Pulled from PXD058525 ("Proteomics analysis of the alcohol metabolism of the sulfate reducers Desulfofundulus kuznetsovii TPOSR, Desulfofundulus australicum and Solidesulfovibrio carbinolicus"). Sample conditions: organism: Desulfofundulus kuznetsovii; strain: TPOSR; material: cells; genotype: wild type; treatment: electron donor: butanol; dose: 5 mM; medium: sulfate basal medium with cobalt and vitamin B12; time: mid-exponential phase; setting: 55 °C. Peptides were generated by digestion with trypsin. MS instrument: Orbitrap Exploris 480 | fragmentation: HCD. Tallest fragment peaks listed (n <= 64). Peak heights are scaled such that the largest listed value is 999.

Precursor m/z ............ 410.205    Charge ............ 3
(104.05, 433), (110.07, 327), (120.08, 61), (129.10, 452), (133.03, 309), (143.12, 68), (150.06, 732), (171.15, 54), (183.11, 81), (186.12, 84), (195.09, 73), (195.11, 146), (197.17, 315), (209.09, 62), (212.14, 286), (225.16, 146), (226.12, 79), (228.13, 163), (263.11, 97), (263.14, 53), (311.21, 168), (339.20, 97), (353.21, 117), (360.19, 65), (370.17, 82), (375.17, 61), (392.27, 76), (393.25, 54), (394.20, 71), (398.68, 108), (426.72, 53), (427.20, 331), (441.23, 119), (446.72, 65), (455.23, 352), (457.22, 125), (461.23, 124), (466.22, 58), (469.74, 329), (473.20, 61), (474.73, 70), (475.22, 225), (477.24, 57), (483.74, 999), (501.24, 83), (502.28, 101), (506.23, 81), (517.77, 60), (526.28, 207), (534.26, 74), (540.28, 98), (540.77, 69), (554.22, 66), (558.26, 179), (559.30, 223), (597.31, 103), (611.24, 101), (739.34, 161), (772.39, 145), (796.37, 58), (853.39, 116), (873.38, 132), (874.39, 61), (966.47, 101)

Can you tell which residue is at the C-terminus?
Methionine (M)

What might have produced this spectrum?
LNKDDSVHGIM, near certain, 99%

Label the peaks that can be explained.
104.05 (imm(M)); 110.07 (imm(H)); 150.06 (y1); 195.09 (internal HG); 228.13 (b2); 263.14 (y2); 339.20 (b3-NH3); 446.72 (b8-NH3^2); 455.23 (b8^2); 457.22 (y4); 473.20 (internal NKDD); 474.73 (b9-H2O^2); 475.22 (b9-NH3^2); 483.74 (b9^2); 501.24 (y9^2); 540.28 (b10^2); 558.26 (y10^2); 772.39 (b7); 873.38 (y8); 966.47 (b9)

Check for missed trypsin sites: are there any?
The missed-cleavage count is 1, with no cut after K3.

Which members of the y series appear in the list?
y1, y2, y4, y8, y9 and y10.

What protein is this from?
Bifunctional protein FolD (folD, A0A1M5AH34, Desulfofundulus australicus), residues 85 to 95; the same sequence is also encoded elsewhere (other genes: 1).

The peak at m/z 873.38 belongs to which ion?
The ion observed at m/z 873.38 is y8. It represents the last 8 residues (DDSVHGIM), charge 1+.